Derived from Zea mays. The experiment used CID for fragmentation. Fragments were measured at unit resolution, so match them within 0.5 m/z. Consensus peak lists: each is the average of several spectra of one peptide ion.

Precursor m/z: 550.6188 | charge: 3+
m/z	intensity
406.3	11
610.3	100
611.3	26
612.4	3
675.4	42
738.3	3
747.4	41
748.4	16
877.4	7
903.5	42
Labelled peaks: [(406.3, "y3 +AC[Carbamidomethyl]R"), (610.3, "y5 +GF"), (747.4, "y6 +H"), (675.4, "b4"), (903.5, "b6 +VE"), (738.3, "b11 2+"), (611.3, "y5 isotope"), (748.4, "y6 isotope")]
Ranking:
#1 [TMT6plex]-IFQGVEHGFAC[Carbamidomethyl]R	90%
Modifications: a TMT 6/10/11-plex tag on the N-terminus and carbamidomethylation on C11
Explained intensity: 97%
Cleavages seen: 5 of 11